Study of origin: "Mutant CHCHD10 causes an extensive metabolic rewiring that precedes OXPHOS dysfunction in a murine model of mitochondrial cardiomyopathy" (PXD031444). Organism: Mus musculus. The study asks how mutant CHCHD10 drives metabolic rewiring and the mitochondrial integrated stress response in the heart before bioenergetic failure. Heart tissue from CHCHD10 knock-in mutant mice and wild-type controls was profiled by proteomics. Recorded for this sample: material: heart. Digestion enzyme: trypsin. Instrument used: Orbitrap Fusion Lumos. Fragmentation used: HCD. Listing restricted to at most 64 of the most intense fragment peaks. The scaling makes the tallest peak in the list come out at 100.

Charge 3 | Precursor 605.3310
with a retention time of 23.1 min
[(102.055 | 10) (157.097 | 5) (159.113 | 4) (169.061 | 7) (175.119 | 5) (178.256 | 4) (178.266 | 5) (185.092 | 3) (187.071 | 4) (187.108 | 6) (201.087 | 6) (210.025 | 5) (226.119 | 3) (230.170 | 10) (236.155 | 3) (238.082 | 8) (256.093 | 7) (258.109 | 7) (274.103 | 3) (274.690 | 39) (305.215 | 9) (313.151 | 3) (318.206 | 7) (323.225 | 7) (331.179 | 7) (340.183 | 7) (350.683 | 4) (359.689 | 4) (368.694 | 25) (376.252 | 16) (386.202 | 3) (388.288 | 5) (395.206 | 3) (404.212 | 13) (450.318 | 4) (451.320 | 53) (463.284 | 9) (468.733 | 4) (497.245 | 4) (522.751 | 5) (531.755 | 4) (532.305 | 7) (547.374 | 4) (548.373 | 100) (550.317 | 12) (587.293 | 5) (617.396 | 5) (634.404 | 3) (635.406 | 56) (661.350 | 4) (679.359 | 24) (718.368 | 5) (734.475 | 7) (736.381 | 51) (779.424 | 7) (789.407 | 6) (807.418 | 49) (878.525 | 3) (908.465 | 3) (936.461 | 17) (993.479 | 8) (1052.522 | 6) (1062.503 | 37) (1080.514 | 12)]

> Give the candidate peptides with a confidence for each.
(tmtpro)-ASSEGAQ(deam)GSVSPK(tmtpro) (confident)

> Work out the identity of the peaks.
imm E (102.055), internal-SP-CO (157.097), internal-SV-CO (159.113), internal-EG-H2O (169.061), internal-SP (185.092), internal-EG (187.071), internal-SV (187.108), internal-AQ(deam) (201.087), internal-SEG-H2O (256.093), internal-EGA (258.109), internal-SEG (274.103), y2(2+) (274.690), intact tag (305.215), y3(2+) (318.206), b1 (376.252), y1 (451.320), b2 (463.284), b3-H2O (532.305), y2 (548.373), b3 (550.317), y3-H2O (617.396), y3 (635.406), b4-H2O (661.350), b4 (679.359), b5-H2O (718.368), y4 (734.475), b5 (736.381), a6 (779.424), b6-H2O (789.407), b6 (807.418), y6 (878.525), a7 (908.465), b7 (936.461), b8 (993.479), a9 (1052.522), b9-H2O (1062.503), b9 (1080.514)

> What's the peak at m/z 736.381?
m/z 736.381: b5, the first 5 residues (ASSEG), charge 1+.